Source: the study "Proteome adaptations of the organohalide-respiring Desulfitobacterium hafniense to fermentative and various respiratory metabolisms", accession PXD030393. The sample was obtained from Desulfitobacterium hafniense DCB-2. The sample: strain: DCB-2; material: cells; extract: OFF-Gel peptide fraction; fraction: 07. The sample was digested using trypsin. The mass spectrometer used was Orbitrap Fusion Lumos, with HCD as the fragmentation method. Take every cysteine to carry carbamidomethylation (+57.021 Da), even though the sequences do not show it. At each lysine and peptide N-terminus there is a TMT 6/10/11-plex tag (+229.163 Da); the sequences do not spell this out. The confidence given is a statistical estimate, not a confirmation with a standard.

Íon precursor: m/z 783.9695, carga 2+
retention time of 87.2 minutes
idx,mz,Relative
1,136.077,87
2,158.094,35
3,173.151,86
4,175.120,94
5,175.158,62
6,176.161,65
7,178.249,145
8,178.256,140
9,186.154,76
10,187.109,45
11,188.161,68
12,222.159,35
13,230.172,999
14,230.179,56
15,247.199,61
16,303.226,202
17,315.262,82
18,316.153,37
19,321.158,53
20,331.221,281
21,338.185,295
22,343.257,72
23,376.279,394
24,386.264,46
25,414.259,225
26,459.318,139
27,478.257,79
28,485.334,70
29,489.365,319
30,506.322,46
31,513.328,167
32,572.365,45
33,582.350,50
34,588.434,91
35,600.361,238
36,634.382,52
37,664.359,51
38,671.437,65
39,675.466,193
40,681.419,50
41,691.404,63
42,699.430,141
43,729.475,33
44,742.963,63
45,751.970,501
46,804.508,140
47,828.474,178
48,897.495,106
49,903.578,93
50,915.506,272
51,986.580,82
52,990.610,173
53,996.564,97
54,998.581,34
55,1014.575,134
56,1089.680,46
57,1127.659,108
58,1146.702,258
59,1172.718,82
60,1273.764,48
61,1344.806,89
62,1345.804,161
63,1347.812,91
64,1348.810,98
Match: TM(+15.99)VSVESVLK
Match confidence: confident
Modified residues: oxidation on M2
Precursor error: +8.9 ppm
Matched intensity: 61%
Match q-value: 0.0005
Protein's organism: Desulfitobacterium hafniense
Peptide ends: one end was not made by the enzyme
Stretches of unproven order: none
Peak identities: 230.172 tag ion, 303.226 a1, 316.153 internal-SVE, 331.221 b1, 376.279 y1, 414.259 b2-CH4SO, 478.257 b2, 489.365 y2, 513.328 b3-CH4SO, 588.434 y3, 600.361 b4-CH4SO, 664.359 b4, 675.466 y4, 699.430 b5-CH4SO, 751.970 precursor-CH4SO(2+), 804.508 y5, 828.474 b6-CH4SO, 903.578 y6, 915.506 b7-CH4SO, 990.610 y7, 1014.575 b8-CH4SO, 1089.680 y8, 1127.659 b9-CH4SO, 1172.718 y9-CH4SO